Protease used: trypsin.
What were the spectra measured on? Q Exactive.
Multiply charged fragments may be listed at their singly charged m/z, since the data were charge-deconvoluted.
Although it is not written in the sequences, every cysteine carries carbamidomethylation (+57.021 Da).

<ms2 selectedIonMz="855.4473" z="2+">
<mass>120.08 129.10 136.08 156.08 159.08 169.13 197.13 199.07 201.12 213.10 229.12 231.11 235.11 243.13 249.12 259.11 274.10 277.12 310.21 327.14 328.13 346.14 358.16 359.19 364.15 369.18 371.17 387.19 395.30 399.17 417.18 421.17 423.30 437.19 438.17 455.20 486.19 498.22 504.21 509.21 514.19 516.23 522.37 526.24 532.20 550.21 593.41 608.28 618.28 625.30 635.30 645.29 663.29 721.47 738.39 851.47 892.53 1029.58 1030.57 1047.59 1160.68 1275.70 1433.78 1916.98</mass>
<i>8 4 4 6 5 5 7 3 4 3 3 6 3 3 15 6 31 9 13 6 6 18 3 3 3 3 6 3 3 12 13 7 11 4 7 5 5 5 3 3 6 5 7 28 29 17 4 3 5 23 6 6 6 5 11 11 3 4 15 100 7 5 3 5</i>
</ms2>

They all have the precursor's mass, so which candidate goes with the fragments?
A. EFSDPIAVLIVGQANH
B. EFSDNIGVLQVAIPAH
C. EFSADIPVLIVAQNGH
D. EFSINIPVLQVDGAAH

Answer: C, EFSADIPVLIVAQNGH.

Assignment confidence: confident
Assigned peaks:
| m/z | ion |
|---|---|
| 156.08 | y1 |
| 213.10 | y2 |
| 327.14 | y3 |
| 455.20 | y4 |
| 526.24 | y5 |
| 625.30 | y6 |
| 738.39 | y7 |
| 851.47 | y8 |
| 1047.59 | y10 |
| 1160.68 | y11 |
| 1275.70 | y12 |
| 1433.78 | y14 |
| 277.12 | b2 |
| 364.15 | b3 |
| 550.21 | b5 |
| 663.29 | b6 |
| 437.19 | y4-H2O |
| 438.17 | y4-NH3 |
| 509.21 | y5-NH3 |
| 608.28 | y6-NH3 |
| 1030.57 | y10-NH3 |
| 259.11 | b2-H2O |
| 346.14 | b3-H2O |
| 417.18 | b4-H2O |
| 532.20 | b5-H2O |
| 645.29 | b6-H2O |
| 249.12 | a2 |
| 635.30 | a6 |
| 159.08 | int(SA) |
| 169.13 | int(PV-CO) |
| 197.13 | int(PV) |
| 201.12 | int(DI-CO) |
| 229.12 | int(DI) |
| 235.11 | int(FS) |
| 274.10 | int(SAD) |
| 310.21 | int(IPV) |
| 371.17 | int(AQNG) |
| 387.19 | int(SADI) |
| 421.17 | int(FSAD) |
| 423.30 | int(IPVL) |
| 522.37 | int(PVLIV) |
| 593.41 | int(PVLIVA) |
| 120.08 | imm F |